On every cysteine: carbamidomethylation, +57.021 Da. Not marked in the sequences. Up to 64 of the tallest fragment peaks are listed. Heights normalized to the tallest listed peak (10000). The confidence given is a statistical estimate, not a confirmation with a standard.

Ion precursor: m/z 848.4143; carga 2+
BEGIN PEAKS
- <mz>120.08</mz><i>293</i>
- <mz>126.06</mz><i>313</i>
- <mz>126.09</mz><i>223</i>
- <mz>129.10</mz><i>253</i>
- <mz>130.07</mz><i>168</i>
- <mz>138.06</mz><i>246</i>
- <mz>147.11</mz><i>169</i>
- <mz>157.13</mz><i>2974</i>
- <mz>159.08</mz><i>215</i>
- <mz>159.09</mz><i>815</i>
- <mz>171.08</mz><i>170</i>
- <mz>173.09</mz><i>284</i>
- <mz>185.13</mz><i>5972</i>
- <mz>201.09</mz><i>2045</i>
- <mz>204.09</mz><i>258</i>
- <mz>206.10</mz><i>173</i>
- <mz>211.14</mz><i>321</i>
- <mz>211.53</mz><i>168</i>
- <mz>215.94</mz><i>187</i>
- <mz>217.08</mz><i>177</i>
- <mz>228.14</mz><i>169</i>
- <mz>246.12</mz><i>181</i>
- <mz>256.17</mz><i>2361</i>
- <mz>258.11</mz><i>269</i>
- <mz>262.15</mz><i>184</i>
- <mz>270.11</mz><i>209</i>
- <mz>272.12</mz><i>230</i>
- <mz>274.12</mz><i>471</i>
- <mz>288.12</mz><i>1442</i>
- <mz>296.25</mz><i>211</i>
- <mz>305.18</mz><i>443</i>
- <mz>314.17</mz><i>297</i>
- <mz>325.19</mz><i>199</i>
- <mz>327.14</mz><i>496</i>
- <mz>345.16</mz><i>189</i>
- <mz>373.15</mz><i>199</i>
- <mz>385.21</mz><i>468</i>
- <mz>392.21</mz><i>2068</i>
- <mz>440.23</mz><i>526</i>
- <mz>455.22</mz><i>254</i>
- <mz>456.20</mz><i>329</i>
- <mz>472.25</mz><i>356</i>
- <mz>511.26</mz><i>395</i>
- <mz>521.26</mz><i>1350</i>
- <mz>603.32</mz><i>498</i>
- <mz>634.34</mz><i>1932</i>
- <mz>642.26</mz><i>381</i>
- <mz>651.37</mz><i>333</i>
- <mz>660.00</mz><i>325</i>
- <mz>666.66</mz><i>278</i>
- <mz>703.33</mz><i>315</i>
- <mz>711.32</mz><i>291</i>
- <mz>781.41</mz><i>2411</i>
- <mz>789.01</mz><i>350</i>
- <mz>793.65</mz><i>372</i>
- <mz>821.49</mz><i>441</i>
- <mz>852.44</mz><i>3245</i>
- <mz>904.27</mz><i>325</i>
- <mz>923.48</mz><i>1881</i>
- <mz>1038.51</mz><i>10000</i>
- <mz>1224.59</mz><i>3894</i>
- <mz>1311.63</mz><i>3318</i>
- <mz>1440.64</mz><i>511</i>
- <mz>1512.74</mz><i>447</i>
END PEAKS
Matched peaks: 147.11 (y1+ +K); 305.18 (y3+ +SA); 392.21 (y4+ +S); 521.26 (y5+ +E); 634.34 (y6+ +L); 781.41 (y7+ +F); 852.44 (y8+ +A); 923.48 (y9+ +A); 1038.51 (y10+ +N[+0.9840]); 1224.59 (y11+ +W); 1311.63 (y12+ +S); 185.13 (b2+ +AL); 256.17 (b3+ +A); 385.21 (b4+ +E); 472.25 (b5+ +S); 129.10 (y1-H2O+); 157.13 (a2+); 159.08 (internal SA); 173.09 (internal AE-CO); 201.09 (internal AE); 217.08 (internal ES); 246.12 (internal SW-CO); 258.11 (internal N[+0.9840]AA); 270.11 (internal AES-H2O); 274.12 (internal SW); 288.12 (internal AES); 314.17 (internal LAE); 373.15 (internal WN[+0.9840]A); 120.08 (imm. F); 159.09 (imm. W)
Leading candidate: ALAESWN[+0.9840]AAFLESSAK
Reliability: 99%
Other contenders: none close
Modified residues: deamidation on N7
Elemental formula: C76H114N18O26
Share of listed intensity explained: 83%
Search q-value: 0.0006

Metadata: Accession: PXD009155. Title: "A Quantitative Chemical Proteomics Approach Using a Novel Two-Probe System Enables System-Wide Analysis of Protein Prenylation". Organisms in this study: Homo sapiens and Mus musculus. Proteins were proteolysed with trypsin. Note that the instrument was Q Exactive.